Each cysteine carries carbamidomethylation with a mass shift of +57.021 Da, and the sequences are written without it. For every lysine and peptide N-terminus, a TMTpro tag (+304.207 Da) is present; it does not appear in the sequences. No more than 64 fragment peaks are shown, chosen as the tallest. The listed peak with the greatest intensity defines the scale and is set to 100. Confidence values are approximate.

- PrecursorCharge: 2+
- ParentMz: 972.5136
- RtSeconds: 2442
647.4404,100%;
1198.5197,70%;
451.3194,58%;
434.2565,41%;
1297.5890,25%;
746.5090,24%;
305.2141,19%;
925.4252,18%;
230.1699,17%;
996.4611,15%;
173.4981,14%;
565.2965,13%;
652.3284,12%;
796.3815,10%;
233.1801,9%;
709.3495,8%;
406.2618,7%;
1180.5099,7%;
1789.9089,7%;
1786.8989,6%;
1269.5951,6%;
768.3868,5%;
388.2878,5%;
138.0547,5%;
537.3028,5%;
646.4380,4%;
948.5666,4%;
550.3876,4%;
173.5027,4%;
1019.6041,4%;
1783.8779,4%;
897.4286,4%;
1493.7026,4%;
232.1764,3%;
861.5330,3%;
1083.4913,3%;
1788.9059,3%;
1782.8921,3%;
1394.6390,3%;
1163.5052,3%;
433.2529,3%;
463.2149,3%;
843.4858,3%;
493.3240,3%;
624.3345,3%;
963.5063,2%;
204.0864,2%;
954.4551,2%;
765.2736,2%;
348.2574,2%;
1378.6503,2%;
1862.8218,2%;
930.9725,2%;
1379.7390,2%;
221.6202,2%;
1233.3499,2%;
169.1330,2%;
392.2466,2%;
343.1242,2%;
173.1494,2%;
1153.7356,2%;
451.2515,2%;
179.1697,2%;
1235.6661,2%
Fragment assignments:
| m/z | ion |
|---|---|
| 451.3194 | y1 +K |
| 550.3876 | y2 +V |
| 647.4404 | y3 +P |
| 746.5090 | y4 +V |
| 861.5330 | y5 +D |
| 948.5666 | y6 +S |
| 1019.6041 | y7 +A |
| 1379.7390 | y11 |
| 434.2565 | b1 +E |
| 565.2965 | b2 +M |
| 652.3284 | b3 +S |
| 709.3495 | b4 +G |
| 796.3815 | b5 +S |
| 925.4252 | b6 +E |
| 996.4611 | b7 +A |
| 1083.4913 | b8 +S |
| 1198.5197 | b9 +D |
| 1297.5890 | b10 +V |
| 1394.6390 | b11 +P |
| 1493.7026 | b12 +V |
| 1180.5099 | b9-H2O |
| 406.2618 | a1 |
| 537.3028 | a2 |
| 624.3345 | a3 |
| 768.3868 | a5 |
| 897.4286 | a6 |
| 1269.5951 | a10 |
| 963.5063 | parent-H2O++ |
| 305.2141 | cleaved tag |
Possible peptides:
- EMSGSEASDVPVK (prob. 99%)
Precursor mass error: -2.1 ppm; Neutral mass: 1943.013 Da; Order not fixed by the main ion series: none

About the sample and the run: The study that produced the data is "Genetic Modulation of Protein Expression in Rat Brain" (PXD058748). Source organism: Rattus norvegicus. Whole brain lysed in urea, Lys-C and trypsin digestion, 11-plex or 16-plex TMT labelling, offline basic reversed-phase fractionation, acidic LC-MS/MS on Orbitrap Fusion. Conditions of this sample: material: whole brain. Proteins were proteolysed with trypsin. Instrument and fragmentation method: Orbitrap Fusion, HCD.